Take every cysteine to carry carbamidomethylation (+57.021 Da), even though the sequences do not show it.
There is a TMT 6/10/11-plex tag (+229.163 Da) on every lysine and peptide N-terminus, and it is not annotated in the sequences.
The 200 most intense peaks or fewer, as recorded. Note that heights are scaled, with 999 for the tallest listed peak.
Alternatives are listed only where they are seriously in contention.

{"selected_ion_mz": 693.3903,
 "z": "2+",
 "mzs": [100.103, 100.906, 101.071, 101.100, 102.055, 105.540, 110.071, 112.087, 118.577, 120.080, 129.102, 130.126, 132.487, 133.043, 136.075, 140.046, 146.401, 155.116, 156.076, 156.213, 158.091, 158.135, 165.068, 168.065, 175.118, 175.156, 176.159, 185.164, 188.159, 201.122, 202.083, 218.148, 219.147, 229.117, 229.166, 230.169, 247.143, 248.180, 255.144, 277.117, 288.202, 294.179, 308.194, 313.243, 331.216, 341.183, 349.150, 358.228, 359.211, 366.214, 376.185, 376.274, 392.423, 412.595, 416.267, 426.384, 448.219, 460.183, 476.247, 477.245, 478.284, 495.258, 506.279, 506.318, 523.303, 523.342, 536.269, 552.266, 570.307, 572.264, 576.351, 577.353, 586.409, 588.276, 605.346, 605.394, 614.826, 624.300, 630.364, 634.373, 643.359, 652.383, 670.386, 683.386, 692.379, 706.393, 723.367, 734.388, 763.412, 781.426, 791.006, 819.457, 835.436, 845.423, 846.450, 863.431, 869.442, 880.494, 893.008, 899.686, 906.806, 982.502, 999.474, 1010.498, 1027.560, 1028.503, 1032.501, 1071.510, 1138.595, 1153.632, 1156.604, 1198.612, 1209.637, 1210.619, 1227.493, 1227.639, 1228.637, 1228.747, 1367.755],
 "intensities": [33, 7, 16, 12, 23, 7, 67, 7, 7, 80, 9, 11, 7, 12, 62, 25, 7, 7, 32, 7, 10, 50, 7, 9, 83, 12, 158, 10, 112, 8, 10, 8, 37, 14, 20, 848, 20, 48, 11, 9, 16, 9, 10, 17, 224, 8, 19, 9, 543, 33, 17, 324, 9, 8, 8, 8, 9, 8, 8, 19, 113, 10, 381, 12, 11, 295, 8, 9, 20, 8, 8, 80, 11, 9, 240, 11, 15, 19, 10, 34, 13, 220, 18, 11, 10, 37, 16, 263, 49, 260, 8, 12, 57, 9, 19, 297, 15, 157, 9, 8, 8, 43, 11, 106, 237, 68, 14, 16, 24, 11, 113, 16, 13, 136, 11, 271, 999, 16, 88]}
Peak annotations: 376.274 = y1 +K, 523.342 = y2 +F, 652.383 = y3 +E, 781.426 = y4 +E, 880.494 = y5 +V, 1027.560 = y6 +F, 359.211 = b1 +E, 506.279 = b2 +F, 605.346 = b3 +V, 734.388 = b4 +E, 863.431 = b5 +E, 1010.498 = b6 +F, 506.318 = y2-NH3, 634.373 = y3-H2O, 763.412 = y4-H2O, 845.423 = b5-H2O, 331.216 = a1, 478.284 = a2, 577.353 = a3, 706.393 = a4, 835.436 = a5, 982.502 = a6, 201.122 = VE-CO internal, 219.147 = FV-CO internal, 229.117 = VE internal, 247.143 = FV internal, 277.117 = EF internal, 376.185 = FVE internal, 102.055 = imm(E), 120.080 = imm(F), 230.169 = cleaved tag
Call: EFVEEFK
Match confidence: high, 99%
Other possibilities: nothing close
PTMs: only the fixed ones | Precursor error: +1.2 ppm | Intensity explained: 61% | Organism: Nematostella vectensis | Observed mass: 1384.766 Da

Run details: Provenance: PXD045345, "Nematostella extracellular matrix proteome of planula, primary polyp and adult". The sample was taken from Nematostella vectensis. Sample details: material: decellularized mesoglea (extracellular matrix). The digesting enzyme was trypsin. The measurements were made on Q Exactive.